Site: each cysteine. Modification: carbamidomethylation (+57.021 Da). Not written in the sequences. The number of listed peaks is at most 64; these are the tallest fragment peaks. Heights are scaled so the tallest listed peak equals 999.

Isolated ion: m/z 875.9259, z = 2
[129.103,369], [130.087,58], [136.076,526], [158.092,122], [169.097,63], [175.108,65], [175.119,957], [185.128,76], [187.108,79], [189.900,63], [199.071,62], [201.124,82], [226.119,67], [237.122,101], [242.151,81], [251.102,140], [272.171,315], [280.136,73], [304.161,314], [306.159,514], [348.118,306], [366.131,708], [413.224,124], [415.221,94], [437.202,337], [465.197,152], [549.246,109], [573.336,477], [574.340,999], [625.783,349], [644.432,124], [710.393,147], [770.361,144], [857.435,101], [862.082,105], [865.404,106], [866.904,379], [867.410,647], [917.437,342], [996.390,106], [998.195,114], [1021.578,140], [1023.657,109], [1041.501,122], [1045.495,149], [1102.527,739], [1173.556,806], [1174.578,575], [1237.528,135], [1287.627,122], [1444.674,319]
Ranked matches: {"YSDVIAGQFYGHTHR": "99%"}
Modified residues: none | Calculated mass: 1749.8223 Da | Error: +8.5 ppm | Explained intensity: 51% | Cleavages seen: 10 of 14 | Protein: Cyclic GMP-AMP phosphodiesterase SMPDL3A (SMPDL3A, Q92484) | Species: Homo sapiens | Stretches of unproven order: Y1-S2, Y10-H12, T13-H14
Fragment assignments: 136.076 Y immonium, 158.092 y1-17, 175.119 y1, 185.128 int. IA, 242.151 int. IAG, 251.102 b2, 348.118 b3-18, 366.131 b3, 413.224 y3, 415.221 int. SDVI, 437.202 a4, 465.197 b4, 770.361 y6, 866.904 precursor-18(2+), 867.410 precursor-17(2+), 917.437 y7, 1045.495 y8, 1102.527 y9, 1173.556 y10

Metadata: The sample was obtained from Homo sapiens. The sample: material: colon mucosa biopsy; clinical group: rheumatoid arthritis, gastrointestinal healthy; method: label-free LC-MS/MS, Q Exactive Plus, positive DDA. The digest was prepared with trypsin. Fragmentation was done with HCD.